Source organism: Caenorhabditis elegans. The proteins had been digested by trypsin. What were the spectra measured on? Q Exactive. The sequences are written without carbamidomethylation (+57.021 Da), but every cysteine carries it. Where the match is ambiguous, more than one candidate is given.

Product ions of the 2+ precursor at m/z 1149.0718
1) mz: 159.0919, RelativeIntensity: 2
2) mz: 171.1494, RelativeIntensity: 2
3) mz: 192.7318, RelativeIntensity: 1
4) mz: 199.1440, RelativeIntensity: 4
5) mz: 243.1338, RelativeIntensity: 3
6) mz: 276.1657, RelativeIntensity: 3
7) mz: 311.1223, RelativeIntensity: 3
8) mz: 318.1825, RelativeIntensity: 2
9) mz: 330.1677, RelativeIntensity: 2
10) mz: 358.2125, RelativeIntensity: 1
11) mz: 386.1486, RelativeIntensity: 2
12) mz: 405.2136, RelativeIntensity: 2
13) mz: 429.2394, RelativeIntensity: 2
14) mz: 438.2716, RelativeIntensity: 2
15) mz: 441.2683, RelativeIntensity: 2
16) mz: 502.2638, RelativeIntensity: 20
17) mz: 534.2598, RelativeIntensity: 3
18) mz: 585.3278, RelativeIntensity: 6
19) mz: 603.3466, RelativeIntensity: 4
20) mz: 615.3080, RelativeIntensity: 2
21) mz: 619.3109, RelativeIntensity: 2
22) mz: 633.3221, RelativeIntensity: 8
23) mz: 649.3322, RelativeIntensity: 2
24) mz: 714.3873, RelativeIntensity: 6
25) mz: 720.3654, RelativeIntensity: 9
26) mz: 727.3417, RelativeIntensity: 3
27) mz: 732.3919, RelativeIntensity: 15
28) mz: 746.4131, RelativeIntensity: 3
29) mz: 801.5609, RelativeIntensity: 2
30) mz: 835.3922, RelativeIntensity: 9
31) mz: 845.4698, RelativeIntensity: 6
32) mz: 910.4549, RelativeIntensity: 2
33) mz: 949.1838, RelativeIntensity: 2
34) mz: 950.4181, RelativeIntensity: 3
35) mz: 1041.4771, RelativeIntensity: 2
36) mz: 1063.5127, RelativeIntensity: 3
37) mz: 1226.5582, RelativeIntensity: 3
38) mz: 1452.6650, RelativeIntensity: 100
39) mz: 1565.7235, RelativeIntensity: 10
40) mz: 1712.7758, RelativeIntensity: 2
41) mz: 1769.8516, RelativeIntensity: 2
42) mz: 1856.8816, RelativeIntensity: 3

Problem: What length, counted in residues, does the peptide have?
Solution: It has 20 residues.

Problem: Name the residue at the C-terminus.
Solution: Arginine (R)

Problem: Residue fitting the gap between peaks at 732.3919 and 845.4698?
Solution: The gap is 113.0779, which matches leucine or isoleucine (L/I), residue mass 113.0841.

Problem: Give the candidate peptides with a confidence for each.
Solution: VVIESGFIPEYLDDAFPETR [99%]

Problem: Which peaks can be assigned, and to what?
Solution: 1452.6650 = y12, 502.2638 = y4, 732.3919 = b7, 1565.7235 = y13, 835.3922 = y7, 720.3654 = y6, 585.3278 = b6, 714.3873 = b7-H2O, 845.4698 = b8, 199.1440 = b2, 950.4181 = y8, 276.1657 = y2, 1063.5127 = y9, 1226.5582 = y10, 1856.8816 = y16, 243.1338 = IE internal, 1769.8516 = y15, 649.3322 = y5, 441.2683 = b4, 171.1494 = a2, 1041.4771 = y18-NH3++, 405.2136 = y3, 330.1677 = IES internal, 318.1825 = GFI internal, 358.2125 = FIP internal

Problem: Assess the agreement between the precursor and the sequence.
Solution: Error in ppm: +1.2 (calculated m/z 1149.0704).

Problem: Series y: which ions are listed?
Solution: y2, y3, y4, y5, y6, y7, y8, y9, y10, y12, y13, y15 and y16.

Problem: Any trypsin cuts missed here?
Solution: Missed sites: 0.

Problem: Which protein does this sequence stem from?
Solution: Glutathione transferase omega-1 (gsto-1, P34345), residues 82 to 101.